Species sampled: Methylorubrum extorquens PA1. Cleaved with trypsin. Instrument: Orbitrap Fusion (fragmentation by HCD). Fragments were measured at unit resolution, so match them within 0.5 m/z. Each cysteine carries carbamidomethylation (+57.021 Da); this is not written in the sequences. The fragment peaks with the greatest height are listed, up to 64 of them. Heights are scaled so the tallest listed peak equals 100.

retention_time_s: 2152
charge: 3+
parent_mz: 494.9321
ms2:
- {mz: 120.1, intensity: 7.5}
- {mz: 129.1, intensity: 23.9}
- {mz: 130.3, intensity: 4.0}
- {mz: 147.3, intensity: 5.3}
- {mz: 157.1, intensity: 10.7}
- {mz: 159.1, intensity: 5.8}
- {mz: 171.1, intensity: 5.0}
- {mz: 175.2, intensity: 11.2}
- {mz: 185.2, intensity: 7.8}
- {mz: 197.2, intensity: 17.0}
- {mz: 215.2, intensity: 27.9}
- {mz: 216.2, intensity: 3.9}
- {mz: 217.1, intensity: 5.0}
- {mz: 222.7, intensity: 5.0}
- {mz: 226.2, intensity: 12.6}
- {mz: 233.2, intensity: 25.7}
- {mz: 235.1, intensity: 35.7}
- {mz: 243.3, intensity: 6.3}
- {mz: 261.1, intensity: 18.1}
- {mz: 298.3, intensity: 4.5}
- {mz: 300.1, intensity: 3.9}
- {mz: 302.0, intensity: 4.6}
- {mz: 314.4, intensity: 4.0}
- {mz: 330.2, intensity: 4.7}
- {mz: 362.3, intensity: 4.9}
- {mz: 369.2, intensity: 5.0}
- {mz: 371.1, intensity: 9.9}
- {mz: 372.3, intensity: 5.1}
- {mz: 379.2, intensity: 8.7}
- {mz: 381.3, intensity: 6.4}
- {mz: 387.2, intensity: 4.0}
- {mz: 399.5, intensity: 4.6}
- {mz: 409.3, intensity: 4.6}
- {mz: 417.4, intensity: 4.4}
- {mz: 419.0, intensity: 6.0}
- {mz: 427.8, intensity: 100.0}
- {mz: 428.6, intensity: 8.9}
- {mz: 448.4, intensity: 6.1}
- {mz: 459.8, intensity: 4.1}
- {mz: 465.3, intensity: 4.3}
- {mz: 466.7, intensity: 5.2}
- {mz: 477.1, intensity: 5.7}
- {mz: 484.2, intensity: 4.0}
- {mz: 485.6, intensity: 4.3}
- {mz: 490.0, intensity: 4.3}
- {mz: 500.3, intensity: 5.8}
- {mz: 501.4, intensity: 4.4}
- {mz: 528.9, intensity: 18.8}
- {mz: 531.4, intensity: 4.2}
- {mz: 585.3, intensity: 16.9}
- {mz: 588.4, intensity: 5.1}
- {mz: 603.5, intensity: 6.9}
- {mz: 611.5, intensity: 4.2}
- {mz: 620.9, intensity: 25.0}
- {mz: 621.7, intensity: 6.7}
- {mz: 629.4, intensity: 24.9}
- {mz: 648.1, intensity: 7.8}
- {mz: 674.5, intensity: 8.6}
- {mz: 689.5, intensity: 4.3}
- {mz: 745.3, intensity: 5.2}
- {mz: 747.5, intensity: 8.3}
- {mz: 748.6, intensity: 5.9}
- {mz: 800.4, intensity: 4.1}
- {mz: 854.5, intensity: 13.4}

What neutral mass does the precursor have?
The m/z less the proton mass (1.00728), all multiplied by 3, is 1481.774 Da.

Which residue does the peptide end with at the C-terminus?
That is arginine (R).

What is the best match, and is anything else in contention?
EIALSDPKEEPVR
Confidence: 0.99
Also possible: -

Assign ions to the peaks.
- y7 2+ or b8 2+, 427.8
- a2, 215.2
- y11 2+, 620.9
- y5 or b6, 629.4
- y9 2+, 528.9
- y10 2+, 585.3
- y7 or b8, 854.5
- b2-NH3, 226.2
- y1, 175.2
- y1-H2O, 157.1
- y6 2+, 379.2
- b2, 243.3
- y4, 500.3
- b4-H2O, 409.3

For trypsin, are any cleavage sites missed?
Cleavage did not occur after K8; the total is 1.

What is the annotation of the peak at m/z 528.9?
The ion at m/z 528.9 is y9 2+, corresponding to the last 9 residues (SDPKEEPVR), charge 2+.

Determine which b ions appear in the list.
b2.